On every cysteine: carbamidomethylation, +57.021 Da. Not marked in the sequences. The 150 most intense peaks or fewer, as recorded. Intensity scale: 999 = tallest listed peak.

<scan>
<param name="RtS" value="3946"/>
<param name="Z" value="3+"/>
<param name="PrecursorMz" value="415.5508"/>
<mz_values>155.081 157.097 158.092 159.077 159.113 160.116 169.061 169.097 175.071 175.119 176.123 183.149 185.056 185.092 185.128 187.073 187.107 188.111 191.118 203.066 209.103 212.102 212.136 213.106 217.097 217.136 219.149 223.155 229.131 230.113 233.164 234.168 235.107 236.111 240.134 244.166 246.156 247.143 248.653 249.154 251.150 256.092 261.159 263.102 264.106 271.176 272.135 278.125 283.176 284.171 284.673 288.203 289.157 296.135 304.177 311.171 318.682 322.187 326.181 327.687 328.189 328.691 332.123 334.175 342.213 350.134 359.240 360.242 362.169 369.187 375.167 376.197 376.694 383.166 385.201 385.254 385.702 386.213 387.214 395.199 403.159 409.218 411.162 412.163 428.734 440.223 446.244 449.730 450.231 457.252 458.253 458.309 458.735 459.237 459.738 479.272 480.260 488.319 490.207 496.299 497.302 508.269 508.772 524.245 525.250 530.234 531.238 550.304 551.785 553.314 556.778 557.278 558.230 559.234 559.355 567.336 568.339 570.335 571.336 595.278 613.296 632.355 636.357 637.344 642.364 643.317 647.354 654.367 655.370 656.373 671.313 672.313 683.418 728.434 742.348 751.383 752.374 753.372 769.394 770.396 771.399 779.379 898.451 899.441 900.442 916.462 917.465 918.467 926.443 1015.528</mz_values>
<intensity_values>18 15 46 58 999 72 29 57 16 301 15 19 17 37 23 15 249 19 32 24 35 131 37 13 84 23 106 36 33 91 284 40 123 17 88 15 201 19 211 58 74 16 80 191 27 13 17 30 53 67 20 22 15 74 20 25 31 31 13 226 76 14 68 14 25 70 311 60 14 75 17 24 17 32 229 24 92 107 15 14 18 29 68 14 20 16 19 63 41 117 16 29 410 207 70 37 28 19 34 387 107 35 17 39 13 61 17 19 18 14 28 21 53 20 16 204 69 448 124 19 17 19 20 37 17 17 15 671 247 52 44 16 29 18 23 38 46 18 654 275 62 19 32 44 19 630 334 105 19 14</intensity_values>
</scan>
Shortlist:
* AASVFDSAHLAR: 99%
Mods: none; Calculated monoisotopic mass: 1243.6309 Da; Error: -0.3 ppm; Explained intensity: 78%; Bonds covered: 10 of 11; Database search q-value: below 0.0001; Taxon: Ruegeria pomeroyi; Order not fixed by the main ion series: none
Annotated peaks: 175.119 y1, 246.156 y2, 359.240 y3, 496.299 y4, 248.653 y4^2, 567.336 y5, 284.171 y5^2, 654.367 y6, 327.687 y6^2, 769.394 y7, 385.201 y7^2, 916.462 y8, 458.735 y8^2, 1015.528 y9, 508.269 y9^2, 551.785 y10^2, 230.113 b3, 158.092 y1-17, 229.131 y2-17, 342.213 y3-17, 479.272 y4-17, 550.304 y5-17, 636.357 y6-18, 637.344 y6-17, 318.682 y6-18^2, 751.383 y7-18, 752.374 y7-17, 376.197 y7-18^2, 898.451 y8-18, 899.441 y8-17, 449.730 y8-18^2, 212.102 b3-18, 311.171 b4-18, 159.077 internal-AS, 159.113 internal-SV-28, 169.097 internal-SV-18, 175.071 internal-DS-28, 185.056 internal-DS-18, 185.128 internal-LA, 187.107 internal-SV, 203.066 internal-DS, 209.103 internal-AH, 219.149 internal-VF-28, 223.155 internal-HL-28, 235.107 internal-FD-28, 247.143 internal-VF, 251.150 internal-HL, 263.102 internal-FD, 278.125 internal-SAH-18, 296.135 internal-SAH, 322.187 internal-AHL, 332.123 internal-FDS-18, 334.175 internal-SVF, 350.134 internal-FDS, 362.169 internal-VFD, 409.218 internal-SAHL, 411.162 internal-DSAH, 160.116 internal-SV-28 iso1, 176.123 y1 iso1, 188.111 internal-SV iso1, 213.106 b3-18 iso1, 236.111 internal-FD-28 iso1, 249.154 y4^2 iso1, 264.106 internal-FD iso1, 284.673 y5^2 iso1, 328.189 y6^2 iso1, 328.691 y6^2 iso2, 360.242 y3 iso1, 385.702 y7^2 iso1, 412.163 internal-DSAH iso1, 450.231 y8-18^2 iso1, 459.237 y8^2 iso1, 459.738 y8^2 iso2, 497.302 y4 iso1, 508.772 y9^2 iso1, 568.339 y5 iso1, 655.370 y6 iso1, 656.373 y6 iso2, 753.372 y7-17 iso1, 770.396 y7 iso1, 771.399 y7 iso2, 900.442 y8-17 iso1, 917.465 y8 iso1, 918.467 y8 iso2

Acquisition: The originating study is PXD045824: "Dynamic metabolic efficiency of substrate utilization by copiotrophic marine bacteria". Species listed for the study: Alteromonas macleodii and Ruegeria pomeroyi DSS-3. Experimental condition: strain: DSS-3; material: cells; medium: acetate. The peptides come from proteins digested with trypsin. Acquisition was done on Orbitrap Fusion.